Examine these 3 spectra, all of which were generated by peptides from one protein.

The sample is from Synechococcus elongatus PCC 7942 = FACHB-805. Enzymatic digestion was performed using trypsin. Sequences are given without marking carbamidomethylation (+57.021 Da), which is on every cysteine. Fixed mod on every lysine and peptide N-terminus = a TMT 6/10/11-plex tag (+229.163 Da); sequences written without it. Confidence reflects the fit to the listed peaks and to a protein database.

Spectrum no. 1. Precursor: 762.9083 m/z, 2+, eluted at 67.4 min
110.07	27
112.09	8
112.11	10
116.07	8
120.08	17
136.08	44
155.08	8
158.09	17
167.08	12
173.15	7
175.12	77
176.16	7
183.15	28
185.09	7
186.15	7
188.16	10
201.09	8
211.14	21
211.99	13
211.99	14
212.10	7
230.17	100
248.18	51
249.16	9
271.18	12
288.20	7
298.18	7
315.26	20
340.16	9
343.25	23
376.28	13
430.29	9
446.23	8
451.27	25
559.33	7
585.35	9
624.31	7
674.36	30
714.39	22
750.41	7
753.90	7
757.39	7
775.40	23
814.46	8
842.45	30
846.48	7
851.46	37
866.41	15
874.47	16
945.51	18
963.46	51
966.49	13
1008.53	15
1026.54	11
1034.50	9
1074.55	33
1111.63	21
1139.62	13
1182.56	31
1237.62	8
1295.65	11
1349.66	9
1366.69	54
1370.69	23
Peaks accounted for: 175.12 [y1 +R]; 288.20 [y2 +L]; 451.27 [y3 +Y]; 750.41 [y6 +VAE]; 851.46 [y7 +T]; 966.49 [y8 +D]; 1182.56 [y10 +SE]; 343.25 [b1 +L]; 430.29 [b2 +S]; 559.33 [b3 +E]; 674.36 [b4 +D]; 775.40 [b5 +T]; 874.47 [b6 +V]; 945.51 [b7 +A]; 1074.55 [b8 +E]; 1237.62 [b9 +Y]; 158.09 [y1-NH3]; 271.18 [y2-NH3]; 757.39 [b5-H2O]; 315.26 [a1]; 846.48 [a6]; 753.90 [prec-H2O++]; 112.09 [R-NH3 immonium]; 136.08 [Y immonium]; 230.17 [intact tag]
Putative peptide: LSEDTVAEYLR
Est. probability: 99%

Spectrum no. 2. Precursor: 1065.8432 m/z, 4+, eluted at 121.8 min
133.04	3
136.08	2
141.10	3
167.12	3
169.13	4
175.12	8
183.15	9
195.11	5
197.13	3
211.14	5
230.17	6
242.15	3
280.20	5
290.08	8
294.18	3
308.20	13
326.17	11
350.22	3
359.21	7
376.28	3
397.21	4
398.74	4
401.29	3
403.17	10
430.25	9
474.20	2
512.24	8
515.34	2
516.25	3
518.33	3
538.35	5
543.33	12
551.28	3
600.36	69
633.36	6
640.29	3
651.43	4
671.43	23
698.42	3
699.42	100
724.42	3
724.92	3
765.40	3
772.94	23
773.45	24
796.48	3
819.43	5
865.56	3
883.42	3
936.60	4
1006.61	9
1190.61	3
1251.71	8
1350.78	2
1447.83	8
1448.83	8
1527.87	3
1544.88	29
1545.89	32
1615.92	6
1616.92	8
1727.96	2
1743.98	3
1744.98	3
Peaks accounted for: 175.12 [y1 +R]; 401.29 [y3 +LL]; 538.35 [y4 +H]; 651.43 [y5 +L]; 865.56 [y7 +TL]; 936.60 [y8 +A]; 1251.71 [y11 +GEE]; 1350.78 [y12 +V]; 1447.83 [y13 +P]; 724.42 [y13++]; 1544.88 [y14 +P]; 772.94 [y14++]; 1615.92 [y15 +A]; 1743.98 [y16 +Q]; 359.21 [b1 +E]; 430.25 [b2 +A]; 543.33 [b3 +L]; 600.36 [b4 +G]; 699.42 [b5 +V]; 796.48 [b6 +P]; 1006.61 [b8 +PL]; 1527.87 [y14-NH3]; 515.34 [a3]; 671.43 [a5]; 167.12 [int PP-CO]; 169.13 [int VP-CO]; 183.15 [int PL-CO]; 195.11 [int PP]; 197.13 [int VP]; 211.14 [int PL]; 242.15 [int LQ]; 290.08 [int CE]; 294.18 [int VPP]; 308.20 [int PPL]; 326.17 [int PLD]; 397.21 [int PLDA]; 403.17 [int LCE]; 474.20 [int ALCE]; 512.24 [int PLDAD]; 516.25 [int LCEL]; 518.33 [int PPLPL]; 633.36 [int PPLPLD]; 640.29 [int PLDADQ]; 133.04 [C(cam) immonium]; 230.17 [intact tag]; 724.92 [y13++ iso1]; 773.45 [y14++ iso1]; 1448.83 [y13 iso1]; 1545.89 [y14 iso1]; 1616.92 [y15 iso1]; 1744.98 [y16 iso1]
Putative peptide: EALGVPPLPLDADQTAALCELLQAPPVGEEATLLHLLR
Est. probability: 90%

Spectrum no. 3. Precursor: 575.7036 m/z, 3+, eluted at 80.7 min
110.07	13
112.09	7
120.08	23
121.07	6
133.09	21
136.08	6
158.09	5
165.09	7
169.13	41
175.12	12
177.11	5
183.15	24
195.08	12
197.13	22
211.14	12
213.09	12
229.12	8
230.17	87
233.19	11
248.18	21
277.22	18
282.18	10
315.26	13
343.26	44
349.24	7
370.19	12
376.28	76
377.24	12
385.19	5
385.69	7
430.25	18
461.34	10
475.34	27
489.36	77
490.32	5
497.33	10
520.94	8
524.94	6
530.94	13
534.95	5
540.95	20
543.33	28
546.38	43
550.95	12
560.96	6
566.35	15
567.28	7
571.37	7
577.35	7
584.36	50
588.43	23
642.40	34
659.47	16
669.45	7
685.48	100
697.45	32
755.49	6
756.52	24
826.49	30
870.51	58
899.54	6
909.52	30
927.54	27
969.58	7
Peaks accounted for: 376.28 [y1 +K]; 489.36 [y2 +L]; 588.43 [y3 +V]; 685.48 [y4 +P]; 343.26 [b1 +L]; 497.33 [b3 +PG]; 584.36 [b4 +S]; 697.45 [b5 +L]; 826.49 [b6 +E]; 927.54 [b7 +T]; 566.35 [b4-H2O]; 909.52 [b7-H2O]; 315.26 [a1]; 669.45 [a5]; 899.54 [a7]; 230.17 [intact tag]
Putative peptide: LPGSLETIPVLK
Est. probability: 99%

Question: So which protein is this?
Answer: Aconitate hydratase B (Synpcc7942_0903, Q31PT6).

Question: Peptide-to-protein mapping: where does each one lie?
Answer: EALGVPPLPLDADQTAALCELLQAPPVGEEATLLHLLR (13-50), LPGSLETIPVLK (207-218), LSEDTVAEYLR (601-611).

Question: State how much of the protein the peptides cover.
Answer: Residues covered: 61; residues in the protein: 861; coverage: 7%.